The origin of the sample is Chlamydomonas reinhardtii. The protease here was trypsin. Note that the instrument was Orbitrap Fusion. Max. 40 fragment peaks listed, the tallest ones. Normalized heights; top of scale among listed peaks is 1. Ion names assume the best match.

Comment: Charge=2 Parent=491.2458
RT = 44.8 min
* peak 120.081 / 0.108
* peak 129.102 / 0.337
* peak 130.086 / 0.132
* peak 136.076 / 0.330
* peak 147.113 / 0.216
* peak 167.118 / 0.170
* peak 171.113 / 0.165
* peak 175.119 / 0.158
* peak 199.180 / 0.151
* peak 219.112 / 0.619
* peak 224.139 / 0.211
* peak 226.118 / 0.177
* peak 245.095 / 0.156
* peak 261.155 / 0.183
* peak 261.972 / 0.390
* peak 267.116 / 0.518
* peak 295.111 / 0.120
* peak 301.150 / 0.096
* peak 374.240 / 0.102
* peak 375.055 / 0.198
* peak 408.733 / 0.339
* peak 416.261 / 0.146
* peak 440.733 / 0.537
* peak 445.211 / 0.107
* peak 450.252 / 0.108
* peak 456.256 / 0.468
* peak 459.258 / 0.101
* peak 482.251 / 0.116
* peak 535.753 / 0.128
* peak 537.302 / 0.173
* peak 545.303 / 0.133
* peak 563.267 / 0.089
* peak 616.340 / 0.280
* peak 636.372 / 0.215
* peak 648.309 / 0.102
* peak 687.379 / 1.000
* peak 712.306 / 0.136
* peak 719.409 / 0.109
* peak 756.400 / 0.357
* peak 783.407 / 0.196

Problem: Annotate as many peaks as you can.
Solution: 175.119 y1+ +R; 416.261 y3+ +LQ; 545.303 y4+ +E; 616.340 y5+ +A; 687.379 y6+ +A; 295.111 b2+ +YM; 267.116 a2+; 136.076 Y immonium

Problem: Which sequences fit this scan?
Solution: YMAAELQR
Confidence: almost certain, 99%

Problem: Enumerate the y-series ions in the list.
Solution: y1, y3, y4, y5 and y6.

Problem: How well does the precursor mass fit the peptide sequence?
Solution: That is an error of +2.1 ppm, since the calculated m/z is 491.2448.

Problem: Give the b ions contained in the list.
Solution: b2.